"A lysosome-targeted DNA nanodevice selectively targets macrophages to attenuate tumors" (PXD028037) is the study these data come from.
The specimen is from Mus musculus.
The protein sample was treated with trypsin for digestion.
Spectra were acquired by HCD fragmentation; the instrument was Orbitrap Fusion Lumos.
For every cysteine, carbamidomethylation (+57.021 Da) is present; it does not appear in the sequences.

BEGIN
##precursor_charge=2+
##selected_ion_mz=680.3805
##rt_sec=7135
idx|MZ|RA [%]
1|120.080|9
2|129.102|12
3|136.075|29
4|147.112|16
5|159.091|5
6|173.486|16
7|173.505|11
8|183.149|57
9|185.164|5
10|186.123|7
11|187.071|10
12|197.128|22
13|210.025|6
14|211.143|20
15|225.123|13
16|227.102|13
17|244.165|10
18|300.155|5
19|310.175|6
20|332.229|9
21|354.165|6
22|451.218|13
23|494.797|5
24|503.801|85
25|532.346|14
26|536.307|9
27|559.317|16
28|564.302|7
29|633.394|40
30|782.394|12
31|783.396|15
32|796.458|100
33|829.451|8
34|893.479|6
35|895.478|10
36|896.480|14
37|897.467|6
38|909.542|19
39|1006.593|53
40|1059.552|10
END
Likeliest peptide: [-17.0265]-QLEPIYTSLGKK
Match probability: 99%
PTMs: cyclisation to pyroglutamate on the N-terminus | Chemical formula: C63H102N14O19 | Precursor error: +1.4 ppm | Share of listed intensity explained: 77% | Cleavages seen: 8 of 11 | Protein match: Protein disulfide-isomerase A4 (Pdia4, P08003) | Residues: 553-564 | Protein's organism: Mus musculus | Stretches of unproven order: Q1-L2, S8-L9, G10-K11
Fragment annotation: y1-H2O 129.102 | imm(Y) 136.075 | y1 147.112 | PI-CO internal 183.149 | GK internal 186.123 | a2 197.128 | PI internal 211.143 | b2 225.123 | EP internal 227.102 | y3 332.229 | b3 354.165 | b4 451.218 | y9-H2O 2+ 494.797 | y9 2+ 503.801 | y5 532.346 | a5 536.307 | y10-H2O 2+ 559.317 | b5 564.302 | y6 633.394 | y7 796.458 | y8 909.542 | y9 1006.593